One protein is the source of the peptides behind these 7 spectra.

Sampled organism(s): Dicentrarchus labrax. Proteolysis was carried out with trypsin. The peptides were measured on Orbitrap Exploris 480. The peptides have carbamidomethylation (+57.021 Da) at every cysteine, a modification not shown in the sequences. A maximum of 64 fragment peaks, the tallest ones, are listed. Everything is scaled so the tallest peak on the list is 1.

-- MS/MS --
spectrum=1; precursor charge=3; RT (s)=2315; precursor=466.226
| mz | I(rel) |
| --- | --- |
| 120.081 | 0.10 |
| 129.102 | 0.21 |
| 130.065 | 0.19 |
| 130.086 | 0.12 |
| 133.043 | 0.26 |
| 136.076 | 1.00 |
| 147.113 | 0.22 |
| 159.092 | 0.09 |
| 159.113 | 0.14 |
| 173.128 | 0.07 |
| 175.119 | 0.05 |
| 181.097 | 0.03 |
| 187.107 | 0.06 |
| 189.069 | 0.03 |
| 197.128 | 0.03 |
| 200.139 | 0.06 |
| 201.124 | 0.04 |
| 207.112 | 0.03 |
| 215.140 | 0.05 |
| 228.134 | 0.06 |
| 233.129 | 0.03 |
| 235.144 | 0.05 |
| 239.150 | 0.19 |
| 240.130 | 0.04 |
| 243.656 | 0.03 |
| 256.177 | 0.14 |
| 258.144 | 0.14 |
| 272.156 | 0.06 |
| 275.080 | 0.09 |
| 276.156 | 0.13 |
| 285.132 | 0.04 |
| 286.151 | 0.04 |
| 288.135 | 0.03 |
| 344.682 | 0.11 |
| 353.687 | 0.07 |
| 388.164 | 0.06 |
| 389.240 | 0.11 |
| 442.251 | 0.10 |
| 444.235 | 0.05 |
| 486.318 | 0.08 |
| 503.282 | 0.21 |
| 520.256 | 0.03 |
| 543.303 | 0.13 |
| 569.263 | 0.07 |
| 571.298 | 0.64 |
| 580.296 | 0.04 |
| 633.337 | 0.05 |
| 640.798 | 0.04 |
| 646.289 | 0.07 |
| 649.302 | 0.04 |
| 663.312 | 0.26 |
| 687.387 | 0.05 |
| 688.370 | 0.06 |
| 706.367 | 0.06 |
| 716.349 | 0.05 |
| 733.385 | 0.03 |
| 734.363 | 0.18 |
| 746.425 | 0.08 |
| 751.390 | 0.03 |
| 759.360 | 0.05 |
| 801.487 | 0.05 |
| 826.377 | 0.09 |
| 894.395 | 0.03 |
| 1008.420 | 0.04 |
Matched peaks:
y(1): 147.113
y(2): 276.156
y(3): 389.240
y(4): 503.282
y(5): 663.312
y(6): 826.377
y(9)^2: 649.302
b(2): 256.177
b(3): 442.251
b(4): 571.298
b(4)^2: 286.151
b(5): 734.363
b(6): 894.395
y(1)-H2O: 129.102
y(1)-NH3: 130.086
y(2)-H2O: 258.144
y(5)-NH3: 646.289
b(2)-NH3: 239.150
b(2)-NH3^2: 120.081
b(5)-H2O: 716.349
a(4): 543.303
a(5): 706.367
internal-NL-CO: 200.139
internal-NL: 228.134
internal-CN: 275.080
internal-CNL: 388.164
immonium C(cam): 133.043
immonium Y: 136.076
immonium W: 159.092
Best match: VRWEYCNLEK (99%)

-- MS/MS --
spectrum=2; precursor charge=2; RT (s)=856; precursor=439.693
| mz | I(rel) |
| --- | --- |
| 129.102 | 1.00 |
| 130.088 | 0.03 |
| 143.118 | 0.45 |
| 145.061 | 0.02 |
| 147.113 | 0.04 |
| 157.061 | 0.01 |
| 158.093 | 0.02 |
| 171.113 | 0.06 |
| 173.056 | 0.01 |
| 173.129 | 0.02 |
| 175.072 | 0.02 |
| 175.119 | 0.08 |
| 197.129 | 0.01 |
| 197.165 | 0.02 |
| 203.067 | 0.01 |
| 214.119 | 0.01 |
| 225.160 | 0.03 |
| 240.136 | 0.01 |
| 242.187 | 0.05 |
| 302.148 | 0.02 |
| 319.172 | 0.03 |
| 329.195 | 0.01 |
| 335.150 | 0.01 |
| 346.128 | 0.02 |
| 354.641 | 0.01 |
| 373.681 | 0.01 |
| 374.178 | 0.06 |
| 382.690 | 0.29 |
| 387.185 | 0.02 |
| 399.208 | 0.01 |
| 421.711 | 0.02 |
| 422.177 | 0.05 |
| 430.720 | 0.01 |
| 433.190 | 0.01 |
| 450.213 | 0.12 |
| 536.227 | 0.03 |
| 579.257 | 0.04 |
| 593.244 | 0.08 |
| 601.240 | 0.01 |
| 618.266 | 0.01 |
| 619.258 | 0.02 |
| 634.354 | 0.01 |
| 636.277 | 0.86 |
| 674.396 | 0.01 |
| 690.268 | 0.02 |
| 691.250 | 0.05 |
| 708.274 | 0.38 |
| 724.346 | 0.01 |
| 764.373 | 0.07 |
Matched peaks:
y(1): 175.119
y(2): 335.150
y(4): 536.227
y(5): 593.244
y(6): 708.274
y(6)^2: 354.641
b(2): 171.113
y(1)-NH3: 158.093
y(6)-H2O: 690.268
y(6)-NH3: 691.250
y(6)-NH3^2: 346.128
a(2): 143.118
Best match: GLDGNSCR (99%)

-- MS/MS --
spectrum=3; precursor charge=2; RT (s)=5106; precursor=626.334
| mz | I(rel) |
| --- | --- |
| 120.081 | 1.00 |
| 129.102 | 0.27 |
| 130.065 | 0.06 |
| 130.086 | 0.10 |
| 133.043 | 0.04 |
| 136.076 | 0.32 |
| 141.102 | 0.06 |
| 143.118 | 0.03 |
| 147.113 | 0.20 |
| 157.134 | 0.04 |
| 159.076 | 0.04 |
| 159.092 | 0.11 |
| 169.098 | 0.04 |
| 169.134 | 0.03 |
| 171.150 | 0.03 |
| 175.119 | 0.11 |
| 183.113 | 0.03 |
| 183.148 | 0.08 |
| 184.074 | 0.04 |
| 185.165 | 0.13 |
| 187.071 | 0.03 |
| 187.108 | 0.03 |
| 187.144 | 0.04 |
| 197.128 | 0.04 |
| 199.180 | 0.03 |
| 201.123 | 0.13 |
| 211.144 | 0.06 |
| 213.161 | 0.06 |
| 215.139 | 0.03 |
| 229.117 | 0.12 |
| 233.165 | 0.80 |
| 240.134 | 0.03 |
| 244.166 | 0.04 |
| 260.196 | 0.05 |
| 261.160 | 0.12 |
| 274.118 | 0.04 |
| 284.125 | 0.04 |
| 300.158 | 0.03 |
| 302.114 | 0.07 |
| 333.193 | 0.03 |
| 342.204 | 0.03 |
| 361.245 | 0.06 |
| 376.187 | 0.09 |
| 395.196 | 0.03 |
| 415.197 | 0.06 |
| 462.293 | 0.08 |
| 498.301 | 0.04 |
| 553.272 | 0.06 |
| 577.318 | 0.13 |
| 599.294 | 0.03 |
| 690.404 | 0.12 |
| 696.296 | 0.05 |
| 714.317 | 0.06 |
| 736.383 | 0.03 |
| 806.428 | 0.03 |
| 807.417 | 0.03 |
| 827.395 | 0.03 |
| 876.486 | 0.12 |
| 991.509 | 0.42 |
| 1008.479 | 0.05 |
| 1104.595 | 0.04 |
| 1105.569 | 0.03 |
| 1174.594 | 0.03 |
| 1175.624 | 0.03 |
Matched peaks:
y(1): 147.113
y(2): 260.196
y(3): 361.245
y(4): 462.293
y(5): 577.318
y(6): 690.404
y(7): 876.486
y(8): 991.509
y(9): 1104.595
b(2): 261.160
b(3): 376.187
y(1)-H2O: 129.102
y(1)-NH3: 130.086
a(2): 233.165
internal-TI-CO: 187.144
internal-TI-H2O: 197.128
internal-ID-CO: 201.123
internal-TI: 215.139
internal-ID: 229.117
internal-DW-CO: 274.118
internal-DW: 302.114
internal-IDW: 415.197
immonium F: 120.081
immonium W: 159.092
Best match: FIDWIDTTIK (99%)

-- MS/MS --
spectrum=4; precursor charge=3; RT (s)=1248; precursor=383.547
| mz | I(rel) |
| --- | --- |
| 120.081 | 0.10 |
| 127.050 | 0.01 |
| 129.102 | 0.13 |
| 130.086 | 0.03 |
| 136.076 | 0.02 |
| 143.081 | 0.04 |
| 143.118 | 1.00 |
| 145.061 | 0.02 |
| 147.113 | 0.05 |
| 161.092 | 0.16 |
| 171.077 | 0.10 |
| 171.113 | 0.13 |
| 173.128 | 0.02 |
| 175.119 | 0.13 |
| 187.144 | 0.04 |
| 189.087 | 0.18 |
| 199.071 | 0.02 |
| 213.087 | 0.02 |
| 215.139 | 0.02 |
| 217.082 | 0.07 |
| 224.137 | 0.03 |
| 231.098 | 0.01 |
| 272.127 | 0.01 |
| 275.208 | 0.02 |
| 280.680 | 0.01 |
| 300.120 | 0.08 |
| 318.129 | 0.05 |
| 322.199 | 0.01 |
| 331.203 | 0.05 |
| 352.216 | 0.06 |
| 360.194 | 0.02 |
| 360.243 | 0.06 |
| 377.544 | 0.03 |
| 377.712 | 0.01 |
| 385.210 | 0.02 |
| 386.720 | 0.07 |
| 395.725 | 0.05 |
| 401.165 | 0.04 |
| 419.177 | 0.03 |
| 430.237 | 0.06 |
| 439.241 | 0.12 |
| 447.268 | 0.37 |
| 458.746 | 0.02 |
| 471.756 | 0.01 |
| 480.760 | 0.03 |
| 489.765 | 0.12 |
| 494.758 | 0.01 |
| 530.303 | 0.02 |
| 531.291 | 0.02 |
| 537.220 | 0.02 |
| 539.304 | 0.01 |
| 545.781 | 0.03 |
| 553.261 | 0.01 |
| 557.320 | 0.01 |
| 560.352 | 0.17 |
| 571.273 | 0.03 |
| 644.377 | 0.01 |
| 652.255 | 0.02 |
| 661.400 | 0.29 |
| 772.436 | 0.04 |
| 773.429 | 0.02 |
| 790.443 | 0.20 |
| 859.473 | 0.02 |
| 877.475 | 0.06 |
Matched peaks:
y(1): 175.119
y(4): 447.268
y(4)^2: 224.137
y(5): 560.352
y(5)^2: 280.680
y(6): 661.400
y(6)^2: 331.203
y(7): 790.443
y(7)^2: 395.725
y(8): 877.475
y(8)^2: 439.241
y(9)^2: 489.765
b(2): 171.113
y(4)-NH3: 430.237
y(6)-NH3: 644.377
y(6)-H2O^2: 322.199
y(7)-H2O: 772.436
y(7)-H2O^2: 386.720
y(9)-H2O^2: 480.760
b(6)-H2O: 571.273
a(2): 143.118
prec-H2O^3: 377.544
internal-SG-H2O: 127.050
internal-SG: 145.061
internal-TS-CO: 161.092
internal-TS-H2O: 171.077
internal-IT-CO: 187.144
internal-TS: 189.087
internal-SE-H2O: 199.071
internal-ET-H2O: 213.087
internal-IT: 215.139
internal-SE: 217.082
internal-ET: 231.098
internal-TSE-H2O: 300.120
internal-TSE: 318.129
internal-TSET: 419.177
Best match: GITSETISGKR (99%)

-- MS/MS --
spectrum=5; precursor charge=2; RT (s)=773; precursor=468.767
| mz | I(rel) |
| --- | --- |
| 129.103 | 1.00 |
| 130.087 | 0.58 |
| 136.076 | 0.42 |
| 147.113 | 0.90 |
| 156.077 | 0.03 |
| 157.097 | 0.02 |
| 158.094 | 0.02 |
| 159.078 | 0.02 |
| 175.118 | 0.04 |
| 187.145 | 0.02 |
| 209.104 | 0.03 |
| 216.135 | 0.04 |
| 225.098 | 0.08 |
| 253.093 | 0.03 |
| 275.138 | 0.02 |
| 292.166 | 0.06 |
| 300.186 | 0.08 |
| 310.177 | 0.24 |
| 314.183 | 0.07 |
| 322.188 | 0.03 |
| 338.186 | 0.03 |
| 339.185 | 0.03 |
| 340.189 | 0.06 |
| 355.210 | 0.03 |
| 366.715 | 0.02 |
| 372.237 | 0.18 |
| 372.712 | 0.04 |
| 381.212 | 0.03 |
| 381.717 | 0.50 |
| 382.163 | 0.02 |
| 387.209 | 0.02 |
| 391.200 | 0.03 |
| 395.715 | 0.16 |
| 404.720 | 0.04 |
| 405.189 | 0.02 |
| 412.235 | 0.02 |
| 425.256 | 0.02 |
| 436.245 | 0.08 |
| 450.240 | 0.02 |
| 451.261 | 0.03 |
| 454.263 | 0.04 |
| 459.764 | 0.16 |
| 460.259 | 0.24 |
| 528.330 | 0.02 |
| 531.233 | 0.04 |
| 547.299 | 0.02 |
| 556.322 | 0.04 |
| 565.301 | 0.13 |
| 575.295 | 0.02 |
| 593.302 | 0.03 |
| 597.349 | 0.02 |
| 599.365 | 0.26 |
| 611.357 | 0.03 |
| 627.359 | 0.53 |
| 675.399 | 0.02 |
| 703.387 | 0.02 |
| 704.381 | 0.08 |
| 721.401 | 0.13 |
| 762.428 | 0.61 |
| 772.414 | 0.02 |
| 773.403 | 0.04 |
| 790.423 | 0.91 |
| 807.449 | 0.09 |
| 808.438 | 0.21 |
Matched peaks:
y(1): 147.113
y(2): 310.177
y(3): 381.212
y(5): 565.301
y(6): 721.401
y(7)^2: 425.256
b(2): 216.135
b(3): 372.237
b(5): 556.322
b(6): 627.359
b(6)^2: 314.183
b(7): 790.423
b(7)^2: 395.715
y(1)-H2O: 129.103
y(1)-NH3: 130.087
y(2)-H2O: 292.166
y(4)-H2O: 450.240
y(6)-H2O: 703.387
y(6)-NH3: 704.381
b(3)-NH3: 355.210
b(7)-H2O: 772.414
b(7)-NH3: 773.403
a(5): 528.330
a(6): 599.365
a(7): 762.428
prec-H2O^2: 459.764
prec-NH3^2: 460.259
internal-SA: 159.078
immonium Y: 136.076
Best match: SKRPSAYK (99%)

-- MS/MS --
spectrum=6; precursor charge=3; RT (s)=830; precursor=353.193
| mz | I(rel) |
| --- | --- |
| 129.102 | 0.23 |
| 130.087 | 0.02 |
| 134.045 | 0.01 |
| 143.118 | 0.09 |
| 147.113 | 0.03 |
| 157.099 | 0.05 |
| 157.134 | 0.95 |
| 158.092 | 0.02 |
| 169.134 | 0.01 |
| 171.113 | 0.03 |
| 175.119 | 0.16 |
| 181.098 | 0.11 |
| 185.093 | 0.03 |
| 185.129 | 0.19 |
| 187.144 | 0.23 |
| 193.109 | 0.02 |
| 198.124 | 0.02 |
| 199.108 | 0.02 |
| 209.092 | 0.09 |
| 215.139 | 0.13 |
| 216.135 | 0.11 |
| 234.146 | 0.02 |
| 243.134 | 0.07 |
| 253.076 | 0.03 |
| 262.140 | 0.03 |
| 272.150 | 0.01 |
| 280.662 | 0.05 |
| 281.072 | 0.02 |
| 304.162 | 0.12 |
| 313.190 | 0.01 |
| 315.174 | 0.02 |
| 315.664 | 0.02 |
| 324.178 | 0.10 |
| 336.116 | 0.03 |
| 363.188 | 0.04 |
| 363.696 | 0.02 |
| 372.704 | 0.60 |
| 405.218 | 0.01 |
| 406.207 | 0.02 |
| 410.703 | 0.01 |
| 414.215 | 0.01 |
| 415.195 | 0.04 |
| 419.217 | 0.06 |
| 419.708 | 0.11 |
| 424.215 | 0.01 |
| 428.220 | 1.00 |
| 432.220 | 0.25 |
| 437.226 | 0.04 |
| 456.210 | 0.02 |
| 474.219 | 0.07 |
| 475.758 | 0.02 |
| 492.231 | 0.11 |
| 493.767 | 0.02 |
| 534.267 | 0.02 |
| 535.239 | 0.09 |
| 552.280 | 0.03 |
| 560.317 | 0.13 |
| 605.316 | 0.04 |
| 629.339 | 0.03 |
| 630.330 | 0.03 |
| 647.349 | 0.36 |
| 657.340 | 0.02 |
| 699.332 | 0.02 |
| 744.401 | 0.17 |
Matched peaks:
y(1): 175.119
y(2): 304.162
y(3): 432.220
y(4): 560.317
y(4)^2: 280.662
y(5): 647.349
y(5)^2: 324.178
y(6): 744.401
y(6)^2: 372.704
y(7)^2: 437.226
y(8)^2: 493.767
b(2): 185.129
y(1)-NH3: 158.092
y(3)-NH3: 415.195
y(4)-NH3^2: 272.150
y(5)-H2O: 629.339
y(5)-H2O^2: 315.174
y(5)-NH3^2: 315.664
y(6)-H2O^2: 363.696
y(7)-H2O^2: 428.220
a(2): 157.134
internal-PS-CO: 157.099
internal-PS: 185.093
internal-SK-H2O: 198.124
internal-IE-CO: 215.139
internal-SK: 216.135
internal-IE: 243.134
internal-PSK: 313.190
Best match: AIEPSKQER (99%)

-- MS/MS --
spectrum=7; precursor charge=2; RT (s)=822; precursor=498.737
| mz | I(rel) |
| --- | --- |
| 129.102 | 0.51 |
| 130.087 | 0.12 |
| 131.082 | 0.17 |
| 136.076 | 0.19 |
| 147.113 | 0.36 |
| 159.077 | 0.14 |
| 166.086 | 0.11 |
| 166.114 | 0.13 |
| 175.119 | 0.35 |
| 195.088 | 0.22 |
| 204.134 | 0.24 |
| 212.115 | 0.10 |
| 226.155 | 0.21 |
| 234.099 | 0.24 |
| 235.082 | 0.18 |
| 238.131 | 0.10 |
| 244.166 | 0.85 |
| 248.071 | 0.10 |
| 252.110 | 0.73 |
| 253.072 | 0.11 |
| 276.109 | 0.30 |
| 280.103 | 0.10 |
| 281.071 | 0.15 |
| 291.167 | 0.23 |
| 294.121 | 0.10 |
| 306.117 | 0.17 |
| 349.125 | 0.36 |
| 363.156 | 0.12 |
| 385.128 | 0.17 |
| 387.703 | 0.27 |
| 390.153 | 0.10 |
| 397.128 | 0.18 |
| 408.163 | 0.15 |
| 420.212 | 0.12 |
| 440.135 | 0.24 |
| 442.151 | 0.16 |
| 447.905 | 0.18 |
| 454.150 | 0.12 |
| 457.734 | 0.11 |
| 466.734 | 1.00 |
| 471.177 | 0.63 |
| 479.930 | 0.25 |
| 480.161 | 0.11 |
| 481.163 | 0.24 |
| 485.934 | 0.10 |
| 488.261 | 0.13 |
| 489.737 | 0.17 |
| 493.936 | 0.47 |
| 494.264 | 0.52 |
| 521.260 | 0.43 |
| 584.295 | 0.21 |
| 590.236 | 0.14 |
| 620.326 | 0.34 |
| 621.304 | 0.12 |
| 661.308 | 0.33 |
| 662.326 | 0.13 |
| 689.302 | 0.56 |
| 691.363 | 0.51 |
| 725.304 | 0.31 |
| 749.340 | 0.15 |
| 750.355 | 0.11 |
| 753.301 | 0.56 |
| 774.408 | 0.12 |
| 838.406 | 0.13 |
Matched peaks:
y(1): 147.113
y(2): 204.134
y(3): 291.167
y(4): 420.212
y(5): 521.260
y(6): 620.326
y(7): 691.363
y(8): 838.406
b(2): 159.077
y(1)-H2O: 129.102
y(1)-NH3: 130.087
a(2): 131.082
prec-H2O^2: 489.737
Best match: GTM[Oxidation]AVTESGK (99%)

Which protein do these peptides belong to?
Plasminogen (plg, A0A8C4EPU0).

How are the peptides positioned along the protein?
GTMAVTESGK (285-294), GITSETISGKR (391-401), VRWEYCNLEK (448-457), GLDGNSCR (537-544), SKRPSAYK (637-644), AIEPSKQER (654-662), FIDWIDTTIK (809-818).

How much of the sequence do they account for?
They cover 66 of 820 residues (8%).